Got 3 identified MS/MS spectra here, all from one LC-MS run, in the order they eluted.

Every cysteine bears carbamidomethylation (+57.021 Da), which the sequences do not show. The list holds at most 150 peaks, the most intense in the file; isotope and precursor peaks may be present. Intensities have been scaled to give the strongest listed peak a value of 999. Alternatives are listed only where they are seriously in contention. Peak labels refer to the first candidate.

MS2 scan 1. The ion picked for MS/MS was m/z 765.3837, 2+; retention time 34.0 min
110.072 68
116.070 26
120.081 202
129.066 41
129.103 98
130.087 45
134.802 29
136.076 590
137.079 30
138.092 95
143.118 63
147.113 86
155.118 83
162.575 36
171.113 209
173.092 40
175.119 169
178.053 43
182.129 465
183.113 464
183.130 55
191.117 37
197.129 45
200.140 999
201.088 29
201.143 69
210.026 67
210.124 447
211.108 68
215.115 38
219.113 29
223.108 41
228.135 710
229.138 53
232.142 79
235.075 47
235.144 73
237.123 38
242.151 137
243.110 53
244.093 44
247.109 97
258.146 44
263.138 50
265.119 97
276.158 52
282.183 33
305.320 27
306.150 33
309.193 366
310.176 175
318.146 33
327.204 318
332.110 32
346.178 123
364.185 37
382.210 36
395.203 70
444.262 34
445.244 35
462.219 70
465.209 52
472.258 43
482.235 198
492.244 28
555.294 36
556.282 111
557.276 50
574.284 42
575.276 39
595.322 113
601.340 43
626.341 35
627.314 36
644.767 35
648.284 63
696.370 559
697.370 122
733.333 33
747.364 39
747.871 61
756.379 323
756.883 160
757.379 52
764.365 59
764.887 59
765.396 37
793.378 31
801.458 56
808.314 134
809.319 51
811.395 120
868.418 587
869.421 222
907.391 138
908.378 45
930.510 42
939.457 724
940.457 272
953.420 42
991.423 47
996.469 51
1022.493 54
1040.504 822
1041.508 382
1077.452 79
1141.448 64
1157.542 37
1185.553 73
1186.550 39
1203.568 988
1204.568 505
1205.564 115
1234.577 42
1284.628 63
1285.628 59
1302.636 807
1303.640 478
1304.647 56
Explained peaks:
mz,ion
129.066,int(AG)
136.076,Y immonium
137.079,Y immonium 13C
173.092,int(TA)
175.119,y1
200.140,a2
201.143,a2 13C
210.124,b2-18
211.108,b2-17
215.115,y2-17
228.135,b2
229.138,b2 13C
232.142,y2
235.144,int(VY-28)
237.123,int(YT-28)
244.093,int(AGD)
247.109,int(YT-18)
263.138,int(VY)
265.119,int(YT)
309.193,b3-18
310.176,b3-17
327.204,b3
346.178,int(VYT-18)
364.185,int(VYT)
395.203,y3
465.209,y4-17
472.258,b4-18
482.235,y4
574.284,b5-17
595.322,y5
696.370,y6
697.370,y6 13C
756.379,prec-18^2
756.883,prec-18^2 13C
757.379,prec-18^2 13C2
811.395,y7
868.418,y8
869.421,y8 13C
939.457,y9
940.457,y9 13C
1022.493,y10-18
1040.504,y10
1041.508,y10 13C
1185.553,y11-18
1186.550,y11-18 13C
1203.568,y11
1204.568,y11 13C
1205.564,y11 13C2
1284.628,y12-18
1285.628,y12-18 13C
1302.636,y12
1303.640,y12 13C
1304.647,y12 13C2
Possible identities:
1. QVVYTAGDTISYGR | firm, 99%
Cleavages seen: 12 of 13; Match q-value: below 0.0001; Precursor neutral mass: 1528.753 Da
Probably mixed in: IGAFSM(+15.99)VCADADEK [z=2] - y1 147.113, b2 171.113, b3 242.151, y2 276.158, y4 462.219, y6 648.284, y7 808.314, y8 907.391, b9 953.420, y10 1141.448

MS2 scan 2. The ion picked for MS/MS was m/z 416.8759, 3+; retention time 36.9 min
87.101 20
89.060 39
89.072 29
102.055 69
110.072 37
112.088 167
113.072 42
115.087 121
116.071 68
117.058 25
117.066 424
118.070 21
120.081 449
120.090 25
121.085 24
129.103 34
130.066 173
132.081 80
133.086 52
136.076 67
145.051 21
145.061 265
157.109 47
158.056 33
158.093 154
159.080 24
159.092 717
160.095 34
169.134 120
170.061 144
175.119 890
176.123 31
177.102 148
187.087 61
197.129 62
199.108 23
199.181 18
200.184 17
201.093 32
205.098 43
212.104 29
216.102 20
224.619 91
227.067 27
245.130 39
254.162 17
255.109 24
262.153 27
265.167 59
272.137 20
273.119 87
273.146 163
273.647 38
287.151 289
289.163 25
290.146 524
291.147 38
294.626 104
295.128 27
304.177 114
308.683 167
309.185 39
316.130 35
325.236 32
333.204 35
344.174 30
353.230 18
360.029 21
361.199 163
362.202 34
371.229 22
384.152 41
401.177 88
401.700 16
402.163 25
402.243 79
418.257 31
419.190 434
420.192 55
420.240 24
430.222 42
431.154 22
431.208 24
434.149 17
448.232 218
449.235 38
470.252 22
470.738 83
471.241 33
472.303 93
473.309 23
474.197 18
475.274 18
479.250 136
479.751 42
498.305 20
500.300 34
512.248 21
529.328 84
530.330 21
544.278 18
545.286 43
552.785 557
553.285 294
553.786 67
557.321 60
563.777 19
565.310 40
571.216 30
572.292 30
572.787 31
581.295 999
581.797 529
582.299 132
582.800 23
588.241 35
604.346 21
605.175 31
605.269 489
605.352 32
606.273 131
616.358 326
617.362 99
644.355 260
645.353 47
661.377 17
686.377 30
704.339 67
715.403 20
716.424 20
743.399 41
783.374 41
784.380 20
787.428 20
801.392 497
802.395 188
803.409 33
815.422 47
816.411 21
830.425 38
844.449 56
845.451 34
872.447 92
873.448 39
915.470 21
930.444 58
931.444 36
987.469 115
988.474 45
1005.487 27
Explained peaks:
mz,ion
102.055,E immonium
112.088,R-17 immonium
117.066,a2
118.070,a2 13C
120.081,F immonium
121.085,F immonium 13C
145.061,b2
157.109,y1-18
158.093,y1-17
159.092,W immonium
160.095,W immonium 13C
169.134,int(PV-28)
175.119,y1
176.123,y1 13C
177.102,int(GF-28)
197.129,int(PV)
201.093,y3-18^2
205.098,int(GF)
224.619,b4^2
254.162,int(RP)
272.137,y2-18
273.119,y2-17
273.146,b5^2
273.647,b5^2 13C
290.146,y2
291.147,y2 13C
294.626,y4-17^2
295.128,y4-17^2 13C
304.177,int(FR)
316.130,int(WE)
353.230,int(RPV)
361.199,int(GFR)
362.202,int(GFR) 13C
401.177,y3-18
402.163,y3-17
419.190,y3
420.192,y3 13C
430.222,b4-18
431.154,int(WED)
431.208,b4-17
448.232,b4
449.235,b4 13C
470.738,y7-17^2
471.241,y7-17^2 13C
479.250,y7^2
479.751,y7^2 13C
500.300,int(FRPV)
545.286,b5
552.785,y8^2
553.285,y8^2 13C
553.786,y8^2 13C2
572.292,y9-18^2
572.787,y9-17^2
581.295,y9^2
581.797,y9^2 13C
582.299,y9^2 13C2
582.800,y9^2 13C3
588.241,y4-17
605.269,y4
606.273,y4 13C
616.358,a6
617.362,a6 13C
644.355,b6
645.353,b6 13C
704.339,y5
783.374,y6-18
784.380,y6-18 13C
801.392,y6
802.395,y6 13C
830.425,b7
Possible identities:
1. SGFRPVWEDR | firm, 99%
Cleavages seen: 9 of 9; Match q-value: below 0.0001; Precursor neutral mass: 1247.606 Da

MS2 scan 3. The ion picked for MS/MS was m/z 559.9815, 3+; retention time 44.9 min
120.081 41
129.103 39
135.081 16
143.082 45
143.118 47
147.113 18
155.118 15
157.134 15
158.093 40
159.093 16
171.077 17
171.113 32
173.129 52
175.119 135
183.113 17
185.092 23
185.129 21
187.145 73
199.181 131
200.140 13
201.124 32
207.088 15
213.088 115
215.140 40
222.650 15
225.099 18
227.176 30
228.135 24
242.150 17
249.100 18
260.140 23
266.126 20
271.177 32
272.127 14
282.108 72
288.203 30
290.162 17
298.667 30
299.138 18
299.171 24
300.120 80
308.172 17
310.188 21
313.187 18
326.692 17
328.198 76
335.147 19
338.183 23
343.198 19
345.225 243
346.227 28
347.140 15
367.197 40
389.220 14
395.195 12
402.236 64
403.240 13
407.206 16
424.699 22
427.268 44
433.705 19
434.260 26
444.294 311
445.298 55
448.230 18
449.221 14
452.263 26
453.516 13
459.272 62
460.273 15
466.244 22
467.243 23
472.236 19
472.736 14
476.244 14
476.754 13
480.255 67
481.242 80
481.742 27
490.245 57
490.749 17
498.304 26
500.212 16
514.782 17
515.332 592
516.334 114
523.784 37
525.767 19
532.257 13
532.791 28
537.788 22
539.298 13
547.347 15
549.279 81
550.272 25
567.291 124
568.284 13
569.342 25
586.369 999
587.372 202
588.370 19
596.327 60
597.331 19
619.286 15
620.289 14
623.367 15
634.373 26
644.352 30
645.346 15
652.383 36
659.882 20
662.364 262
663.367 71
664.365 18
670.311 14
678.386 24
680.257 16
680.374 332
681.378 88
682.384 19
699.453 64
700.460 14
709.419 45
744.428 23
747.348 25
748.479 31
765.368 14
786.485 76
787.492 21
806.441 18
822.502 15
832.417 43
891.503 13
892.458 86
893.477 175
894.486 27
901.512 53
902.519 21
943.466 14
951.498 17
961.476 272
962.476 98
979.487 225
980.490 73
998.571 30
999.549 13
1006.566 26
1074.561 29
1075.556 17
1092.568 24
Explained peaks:
mz,ion
143.082,int(AA)
143.118,int(AV-28)
157.134,int(IA-28)
158.093,y1-17
171.113,int(AV)
173.129,int(SL-28)
175.119,y1
183.113,int(SL-18)
185.092,int(PD-28)
185.129,int(IA)
187.145,a2
201.124,int(SL)
207.088,int(HS-18)
213.088,int(PD)
215.140,b2
222.650,y4^2
225.099,int(HS)
228.135,int(AVG)
242.150,int(LQ)
266.126,int(QH)
271.177,y2-17
282.108,int(PDS-18)
288.203,y2
299.171,int(AAVG)
300.120,int(PDS)
328.198,y3-17
338.183,int(HSL)
343.198,b3
345.225,y3
346.227,y3 13C
389.220,b7^2
427.268,y4-17
444.294,y4
445.298,y4 13C
452.263,a4
466.244,int(LQHS)
480.255,b4
481.242,b9-18^2
481.742,b9-18^2 13C
490.245,b9^2
490.749,b9^2 13C
498.304,y5-17
515.332,y5
516.334,y5 13C
537.788,b10-18^2
539.298,a5
549.279,b5-18
567.291,b5
569.342,y6-17
586.369,y6
587.372,y6 13C
588.370,y6 13C2
652.383,a6
662.364,b6-18
663.367,b6-18 13C
664.365,b6-18 13C2
680.374,b6
681.378,b6 13C
682.384,b6 13C2
699.453,y7
700.460,y7 13C
786.485,y8
787.492,y8 13C
892.458,b8
901.512,y9
902.519,y9 13C
951.498,a9
961.476,b9-18
962.476,b9-18 13C
979.487,b9
980.490,b9 13C
998.571,y10
1074.561,b10-18
1075.556,b10-18 13C
1092.568,b10
Possible identities:
1. TLQHSLPDSIAAVGLR | firm, 99%
Cleavages seen: 14 of 15; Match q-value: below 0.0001; Precursor neutral mass: 1676.923 Da

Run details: The sample analysed here came from Fusarium graminearum. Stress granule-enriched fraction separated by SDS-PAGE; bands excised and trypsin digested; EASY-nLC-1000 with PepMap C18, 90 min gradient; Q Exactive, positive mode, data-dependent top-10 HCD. The sample: extract: stress granule-enriched fraction. The sample was digested using trypsin. Instrument for these spectra: Q Exactive.